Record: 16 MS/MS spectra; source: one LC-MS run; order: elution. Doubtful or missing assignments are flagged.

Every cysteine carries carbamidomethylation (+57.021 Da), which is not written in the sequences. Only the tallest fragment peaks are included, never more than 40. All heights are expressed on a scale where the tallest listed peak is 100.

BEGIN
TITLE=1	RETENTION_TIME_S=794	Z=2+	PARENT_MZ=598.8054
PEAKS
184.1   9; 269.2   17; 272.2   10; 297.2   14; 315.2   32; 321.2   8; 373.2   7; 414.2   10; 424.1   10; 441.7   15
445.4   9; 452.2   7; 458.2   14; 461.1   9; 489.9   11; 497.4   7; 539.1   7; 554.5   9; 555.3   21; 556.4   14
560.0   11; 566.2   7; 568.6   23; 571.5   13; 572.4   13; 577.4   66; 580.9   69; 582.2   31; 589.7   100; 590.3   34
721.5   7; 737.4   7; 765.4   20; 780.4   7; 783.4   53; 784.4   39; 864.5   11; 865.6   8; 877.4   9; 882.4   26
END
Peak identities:
321.2: y3 +SSK
458.2: y4 +H
783.4: y7 +TSH
882.4: y8 +V
441.7: y8 2+
315.2: b3 +(carb)-GTL
414.2: b4 +V
765.4: y7-H2O
184.1: b2-H2O
297.2: b3-H2O
497.4: b5-H2O
721.5: b7-H2O
589.7: p-H2O 2+
Assignment: (carb)-GTLVTSHHSSK (0.30)

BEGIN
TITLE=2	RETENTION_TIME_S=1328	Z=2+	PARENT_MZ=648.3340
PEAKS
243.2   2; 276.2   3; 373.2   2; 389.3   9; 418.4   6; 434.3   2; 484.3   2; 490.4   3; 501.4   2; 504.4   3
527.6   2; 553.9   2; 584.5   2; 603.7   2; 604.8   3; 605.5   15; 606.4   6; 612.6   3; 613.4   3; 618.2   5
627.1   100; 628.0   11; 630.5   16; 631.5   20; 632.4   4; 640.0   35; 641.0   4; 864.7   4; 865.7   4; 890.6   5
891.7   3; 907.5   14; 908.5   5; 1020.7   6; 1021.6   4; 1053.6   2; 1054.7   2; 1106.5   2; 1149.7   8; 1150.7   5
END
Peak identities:
276.2: y2 +EK
504.4: y4 +DI
1053.6: y8
527.6: y8 2+
243.2: b2 +(carb)-AK
907.5: b7
1020.7: b8 +I
1149.7: b9 +E
490.4: b4-NH3
389.3: b3-NH3 or y3
908.5: b7 iso1
1021.6: b8 iso1
1150.7: b9 iso1
Assignment: (carb)-AKYTREDIEK (0.55); alternatively AK(carb)YTREDIEK (0.30)
Protein: Glutamine synthetase (glnA, P12425)

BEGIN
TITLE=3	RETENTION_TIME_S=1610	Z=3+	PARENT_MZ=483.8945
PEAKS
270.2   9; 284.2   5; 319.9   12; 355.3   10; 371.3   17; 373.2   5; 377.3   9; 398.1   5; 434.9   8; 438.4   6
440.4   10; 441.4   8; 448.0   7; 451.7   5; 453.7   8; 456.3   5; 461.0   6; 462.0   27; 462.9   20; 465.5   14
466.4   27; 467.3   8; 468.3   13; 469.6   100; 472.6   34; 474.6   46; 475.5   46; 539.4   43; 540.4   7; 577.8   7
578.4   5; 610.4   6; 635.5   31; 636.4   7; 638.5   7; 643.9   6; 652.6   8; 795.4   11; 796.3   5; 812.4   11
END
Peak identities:
284.2: y2 +HK
355.3: y3 +A
468.3: y4 +L
539.4: y5 +A
270.2: y5 2+
638.5: y6 +V
319.9: y6 2+
377.3: y7 2+ +D
434.9: y8 2+ +D
577.8: y11 2+ +ASQ
635.5: y12 2+ +D
812.4: b7
456.3: b8 2+ +V
540.4: y5 iso1
Assignment: (carb)-HDASQDDVALAHK (0.85)
Formula: C59H92N20O23; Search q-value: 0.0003; Protein: Uncharacterized protein YmaD (ymaD, O31790)

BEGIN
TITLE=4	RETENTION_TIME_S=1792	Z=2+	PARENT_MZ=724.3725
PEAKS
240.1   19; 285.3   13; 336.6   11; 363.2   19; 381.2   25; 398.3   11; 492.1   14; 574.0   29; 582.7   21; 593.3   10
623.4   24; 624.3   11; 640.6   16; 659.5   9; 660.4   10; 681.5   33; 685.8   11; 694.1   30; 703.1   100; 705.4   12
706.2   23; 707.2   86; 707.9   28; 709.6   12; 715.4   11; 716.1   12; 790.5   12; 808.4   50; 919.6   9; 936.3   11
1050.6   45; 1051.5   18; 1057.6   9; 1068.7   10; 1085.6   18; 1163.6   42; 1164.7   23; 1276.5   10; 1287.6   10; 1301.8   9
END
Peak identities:
363.2: y3 +TDK
593.3: y5 +TE
808.4: y7 +SQ
1050.6: y9 +NQ
1163.6: y10 +L
285.3: b2 +(carb)-KL
398.3: b3 +L
1085.6: b9
1301.8: b11 +TD
790.5: y7-H2O
381.2: b3-NH3
623.4: b5-NH3
1057.6: a9
715.4: p-H2O 2+
624.3: b5-NH3 iso1
1051.5: y9 iso1
1164.7: y10 iso1
Assignment: (carb)-KLLNQSQTETDK (0.50); alternatively K(carb)LLNQSQTETDK (0.40)
Protein: Oligopeptide-binding protein OppA (oppA, P24141)

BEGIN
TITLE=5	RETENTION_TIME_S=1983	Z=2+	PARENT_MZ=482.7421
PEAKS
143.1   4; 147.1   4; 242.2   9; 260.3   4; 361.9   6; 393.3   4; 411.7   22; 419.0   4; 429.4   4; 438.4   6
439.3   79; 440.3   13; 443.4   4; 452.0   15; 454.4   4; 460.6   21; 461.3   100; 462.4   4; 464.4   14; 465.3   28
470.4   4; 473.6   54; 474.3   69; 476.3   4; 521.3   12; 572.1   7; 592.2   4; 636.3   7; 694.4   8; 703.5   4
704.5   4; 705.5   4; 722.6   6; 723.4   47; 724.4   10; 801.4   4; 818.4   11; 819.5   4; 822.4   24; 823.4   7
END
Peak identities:
147.1: y1 +K
393.3: y3 +MD
521.3: y4 +K
636.3: y5 +D
723.4: y6 +S
822.4: y7 +V
411.7: y7 2+
143.1: b1 +(carb)-V
242.2: b2 +V
703.5: b6
818.4: b7 +D
705.5: y6-H2O
801.4: b7-NH3
473.6: p-H2O 2+
724.4: y6 iso1
819.5: b7 iso1
823.4: y7 iso1
Assignment: (carb)-VVSDKMDK (0.80)

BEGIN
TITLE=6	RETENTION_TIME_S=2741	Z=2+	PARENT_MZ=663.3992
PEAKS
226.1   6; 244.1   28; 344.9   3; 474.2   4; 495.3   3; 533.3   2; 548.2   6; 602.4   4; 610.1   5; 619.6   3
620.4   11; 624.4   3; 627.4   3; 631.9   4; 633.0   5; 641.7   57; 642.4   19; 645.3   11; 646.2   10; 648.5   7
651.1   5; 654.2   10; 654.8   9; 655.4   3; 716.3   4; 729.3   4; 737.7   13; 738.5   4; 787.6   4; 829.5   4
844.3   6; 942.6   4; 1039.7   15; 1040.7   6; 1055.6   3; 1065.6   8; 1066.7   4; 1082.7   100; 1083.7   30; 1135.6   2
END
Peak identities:
244.1: y2 +PK
602.4: y5 +SRD
716.3: y6 +N
829.5: y7 +L
942.6: y8 +L
1055.6: y9 +L
1082.7: b9
226.1: y2-H2O
1065.6: b9-NH3
654.2: p-H2O 2+
1066.7: b9-NH3 iso1
1083.7: b9 iso1
Assignment: K(carb)VLLLNSRDPK (0.70); alternatively (carb)-KVLLLNSRDPK (0.20)
Protein: Glyceraldehyde-3-phosphate dehydrogenase 2 (gapB, O34425)

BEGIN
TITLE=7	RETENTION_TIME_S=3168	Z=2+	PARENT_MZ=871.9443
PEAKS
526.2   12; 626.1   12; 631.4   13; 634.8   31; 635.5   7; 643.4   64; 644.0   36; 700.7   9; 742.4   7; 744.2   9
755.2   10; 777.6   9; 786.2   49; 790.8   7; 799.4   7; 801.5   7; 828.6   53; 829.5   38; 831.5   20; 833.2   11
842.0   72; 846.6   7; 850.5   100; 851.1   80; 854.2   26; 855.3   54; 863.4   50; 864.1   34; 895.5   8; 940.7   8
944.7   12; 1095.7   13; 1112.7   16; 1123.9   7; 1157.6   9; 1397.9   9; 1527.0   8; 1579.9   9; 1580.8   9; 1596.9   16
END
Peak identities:
631.4: y6
831.5: y8 +SI
944.7: y9 +I
1157.6: y11 +GR
786.2: y15 2+
643.4: b6
799.4: b7 +R
1112.7: b10 +ISI
1397.9: b13 +NGN
1596.9: b15 +QA
895.5: b8-NH3
1095.7: b10-NH3
1579.9: b15-NH3
863.4: p-H2O 2+
1580.8: b15-NH3 iso1
Assignment: (carb)-EVADQGRISINGNQAK (0.85)
Formula: C70H119N25O27; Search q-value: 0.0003; Protein: RQC P-site tRNA stabilizing factor (rqcP, P37557)

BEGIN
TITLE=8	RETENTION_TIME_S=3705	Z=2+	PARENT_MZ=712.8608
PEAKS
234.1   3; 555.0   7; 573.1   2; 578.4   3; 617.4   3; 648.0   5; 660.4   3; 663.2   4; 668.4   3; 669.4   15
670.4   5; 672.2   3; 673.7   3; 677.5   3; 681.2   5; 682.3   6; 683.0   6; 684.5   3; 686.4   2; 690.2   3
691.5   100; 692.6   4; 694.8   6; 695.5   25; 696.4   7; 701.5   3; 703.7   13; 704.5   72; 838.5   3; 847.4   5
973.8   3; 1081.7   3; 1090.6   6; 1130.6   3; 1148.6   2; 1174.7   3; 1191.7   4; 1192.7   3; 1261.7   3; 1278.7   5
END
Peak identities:
234.1: y2 +SK
578.4: y6
838.5: y8 +LF
555.0: y11 2+ +GGR
648.0: y13 2+ +GE
847.4: b8
1090.6: b11 +GSV
1191.7: b12 +T
1278.7: b13 +S
1174.7: b12-NH3
1261.7: b13-NH3
703.7: p-H2O 2+
1192.7: b12 iso1
Assignment: (carb)-SGEGGRLFGSVTSK (0.85)
Formula: C59H97N19O22; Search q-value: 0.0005; Protein: Large ribosomal subunit protein bL9 (rplI, P37437)

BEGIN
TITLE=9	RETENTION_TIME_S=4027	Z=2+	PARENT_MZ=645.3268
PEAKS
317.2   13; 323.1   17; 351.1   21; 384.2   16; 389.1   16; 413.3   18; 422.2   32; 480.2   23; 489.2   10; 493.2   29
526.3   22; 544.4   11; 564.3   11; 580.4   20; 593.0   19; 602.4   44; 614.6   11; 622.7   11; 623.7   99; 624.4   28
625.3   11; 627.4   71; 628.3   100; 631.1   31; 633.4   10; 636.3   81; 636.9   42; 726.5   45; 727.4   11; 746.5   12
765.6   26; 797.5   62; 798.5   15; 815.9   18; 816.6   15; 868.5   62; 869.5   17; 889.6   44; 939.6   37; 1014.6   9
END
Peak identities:
413.3: y3 +HEK
526.3: y4 +L
726.5: y6 +SI
797.5: y7 +A
868.5: y8 +A
939.6: y9 +A
580.4: y11 2+ +GY
351.1: b3 +(carb)-SGY
422.2: b4 +A
493.2: b5 +A
564.3: b6 +A
1014.6: b10
633.4: b7-H2O
746.5: b8-H2O
323.1: a3
636.3: p-H2O 2+
727.4: y6 iso1
798.5: y7 iso1
869.5: y8 iso1
Assignment: (carb)-SGYAAASILHEK (0.75)

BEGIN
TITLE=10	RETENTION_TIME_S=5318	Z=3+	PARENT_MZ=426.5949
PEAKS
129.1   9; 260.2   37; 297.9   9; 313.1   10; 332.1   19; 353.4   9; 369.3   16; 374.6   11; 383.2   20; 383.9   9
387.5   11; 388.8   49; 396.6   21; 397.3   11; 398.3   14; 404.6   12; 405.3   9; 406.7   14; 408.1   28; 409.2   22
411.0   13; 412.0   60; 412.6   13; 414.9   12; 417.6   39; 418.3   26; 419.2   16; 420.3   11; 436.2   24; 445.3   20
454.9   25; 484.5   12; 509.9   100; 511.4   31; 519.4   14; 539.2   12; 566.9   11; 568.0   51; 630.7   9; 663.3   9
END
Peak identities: none
Assignment: unassigned

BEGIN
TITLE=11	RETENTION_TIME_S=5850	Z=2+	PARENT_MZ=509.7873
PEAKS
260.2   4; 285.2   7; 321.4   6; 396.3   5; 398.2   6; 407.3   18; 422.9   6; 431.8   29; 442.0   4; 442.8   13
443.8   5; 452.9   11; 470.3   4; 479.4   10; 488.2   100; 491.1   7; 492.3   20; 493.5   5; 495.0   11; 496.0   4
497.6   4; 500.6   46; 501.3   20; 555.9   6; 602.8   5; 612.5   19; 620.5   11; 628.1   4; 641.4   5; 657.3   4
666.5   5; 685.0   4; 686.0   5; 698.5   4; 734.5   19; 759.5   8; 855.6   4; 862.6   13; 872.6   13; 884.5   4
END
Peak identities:
260.2: y2 +LK
407.3: y3 +F
620.5: y5 +NV
734.5: y6 +N
862.6: y7 +Q
431.8: y7 2+
285.2: b2 +(carb)-LQ
612.5: b5 +NNV
759.5: b6 +F
872.6: b7 +L
855.6: b7-NH3
500.6: p-H2O 2+
Assignment: (carb)-LQNNVFLK (0.90)
Formula: C46H75N13O13; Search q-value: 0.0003; Protein: Poly(glycerol-phosphate) alpha-glucosyltransferase (tagE, P13484)

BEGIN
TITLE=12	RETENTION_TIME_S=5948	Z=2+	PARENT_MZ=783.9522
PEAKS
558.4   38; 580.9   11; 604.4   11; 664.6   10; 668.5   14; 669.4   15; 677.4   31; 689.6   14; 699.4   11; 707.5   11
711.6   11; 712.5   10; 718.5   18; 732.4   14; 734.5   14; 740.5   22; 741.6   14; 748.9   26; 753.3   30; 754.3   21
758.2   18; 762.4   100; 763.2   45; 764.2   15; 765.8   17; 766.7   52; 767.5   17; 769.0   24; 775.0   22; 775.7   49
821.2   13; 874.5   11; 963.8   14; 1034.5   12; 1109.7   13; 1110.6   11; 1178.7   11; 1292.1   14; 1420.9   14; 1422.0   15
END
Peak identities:
604.4: y6
718.5: y7 +N
874.5: y9 +GV
677.4: y13 2+
963.8: b9
1034.5: b10 +A
1178.7: b12 +GS
1420.9: b14 +LE
732.4: b7-H2O
775.0: p-H2O 2+
1422.0: b14 iso1
Assignment: (carb)-GIPIRIGVNAGSLEK (0.75)

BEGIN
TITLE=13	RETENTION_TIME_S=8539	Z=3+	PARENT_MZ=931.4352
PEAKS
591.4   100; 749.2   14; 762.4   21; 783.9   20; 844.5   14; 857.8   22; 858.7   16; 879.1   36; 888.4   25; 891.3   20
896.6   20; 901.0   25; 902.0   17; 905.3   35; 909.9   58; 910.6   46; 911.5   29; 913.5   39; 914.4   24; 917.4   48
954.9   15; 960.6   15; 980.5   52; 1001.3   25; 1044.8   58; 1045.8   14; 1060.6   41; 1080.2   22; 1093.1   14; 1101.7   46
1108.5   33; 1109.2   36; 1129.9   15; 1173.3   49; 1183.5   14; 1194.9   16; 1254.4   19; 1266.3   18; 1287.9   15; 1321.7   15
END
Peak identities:
591.4: y5
960.6: y8 +QLK
783.9: y13 2+
857.8: y14 2+ +F
1001.3: y17 2+ +SEA
1044.8: y18 2+ +S
1080.2: y19 2+ +A
1108.5: y20 2+ +G
1173.3: y21 2+ +E
1266.3: y22 2+ +W
888.4: y23 3+ +M
879.1: b8
1101.7: b19 2+
Assignment: (carb)-SMWEGASSEAFADQYEQLKPSFIK (0.35)

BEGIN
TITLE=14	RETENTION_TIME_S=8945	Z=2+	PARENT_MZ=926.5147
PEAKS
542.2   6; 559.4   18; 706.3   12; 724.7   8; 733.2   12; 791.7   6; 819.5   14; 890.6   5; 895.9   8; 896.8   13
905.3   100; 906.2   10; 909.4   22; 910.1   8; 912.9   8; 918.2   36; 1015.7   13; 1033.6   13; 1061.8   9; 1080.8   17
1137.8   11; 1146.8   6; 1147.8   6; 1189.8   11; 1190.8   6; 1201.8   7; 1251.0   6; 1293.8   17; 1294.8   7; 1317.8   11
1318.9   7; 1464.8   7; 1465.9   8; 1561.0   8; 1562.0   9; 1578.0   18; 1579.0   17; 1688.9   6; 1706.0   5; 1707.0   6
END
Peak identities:
1033.6: y9
1146.8: y10 +L
1293.8: y11 +F
559.4: b4
706.3: b5 +F
819.5: b6 +L
1061.8: b9 +NGA
1189.8: b10 +Q
1317.8: b11 +Q
1464.8: b12 +F
733.2: b12 2+
1578.0: b13 +I
1706.0: b14 +Q
1561.0: b13-NH3
1688.9: b14-NH3
1190.8: b10 iso1
1294.8: y11 iso1
1318.9: b11 iso1
1465.9: b12 iso1
1562.0: b13-NH3 iso1
1579.0: b13 iso1
1707.0: b14 iso1
Assignment: (carb)-RFLVFLNGAQQFIQK (0.80)

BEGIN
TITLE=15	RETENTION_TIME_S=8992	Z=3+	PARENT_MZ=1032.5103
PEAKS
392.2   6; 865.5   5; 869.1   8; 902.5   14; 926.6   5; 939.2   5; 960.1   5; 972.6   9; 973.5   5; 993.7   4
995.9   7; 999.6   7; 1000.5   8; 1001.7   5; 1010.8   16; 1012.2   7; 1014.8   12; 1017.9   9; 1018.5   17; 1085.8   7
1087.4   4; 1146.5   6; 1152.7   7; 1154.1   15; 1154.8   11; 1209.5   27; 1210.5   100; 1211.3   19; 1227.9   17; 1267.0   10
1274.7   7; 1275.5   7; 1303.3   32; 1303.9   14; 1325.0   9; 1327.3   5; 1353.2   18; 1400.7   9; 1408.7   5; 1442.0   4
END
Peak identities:
865.5: y8
1400.7: y13
972.6: y18 2+
1085.8: y20 2+ +II
1154.1: y21 2+ +H
1210.5: y22 2+ +I
1274.7: y24 2+ +GA
902.5: y26 3+ +VG
392.2: b3 +(carb)-GYQ
926.6: b9
1152.7: b11 +II
1303.3: y25 2+ or b25 2+
Assignment: (carb)-GYQVGGAIHIIANNMIGFTTESAESRSTK (0.35)

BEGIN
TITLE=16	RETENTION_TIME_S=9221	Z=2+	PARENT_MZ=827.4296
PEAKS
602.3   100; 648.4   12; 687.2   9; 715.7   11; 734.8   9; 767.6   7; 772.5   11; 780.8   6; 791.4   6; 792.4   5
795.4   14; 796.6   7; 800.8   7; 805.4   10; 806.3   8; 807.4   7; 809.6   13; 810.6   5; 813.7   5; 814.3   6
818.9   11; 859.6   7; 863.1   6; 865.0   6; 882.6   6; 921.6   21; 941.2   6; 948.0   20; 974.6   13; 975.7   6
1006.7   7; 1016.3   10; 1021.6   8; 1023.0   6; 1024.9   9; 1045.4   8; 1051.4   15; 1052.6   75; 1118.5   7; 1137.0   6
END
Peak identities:
602.3: y5
715.7: y6 +I
772.5: y7 +G
859.6: y8 +S
1006.7: y9 +F
648.4: b5
795.4: b6 +F
882.6: b7 +S
1052.6: b9 +GI
767.6: a6
796.6: b6 iso1
Assignment: (carb)-VFVQMFSGIPMQVK (0.40)

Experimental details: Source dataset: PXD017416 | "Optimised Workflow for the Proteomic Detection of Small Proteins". Taxonomy: Bacillus subtilis subsp. subtilis str. 168. Sample details: strain: 168 trp+; material: cells; extract: Lys-C digest; method: LTQ Orbitrap Elite, CID. These are CID spectra. The fragment scans are low resolution (about ±0.5 m/z).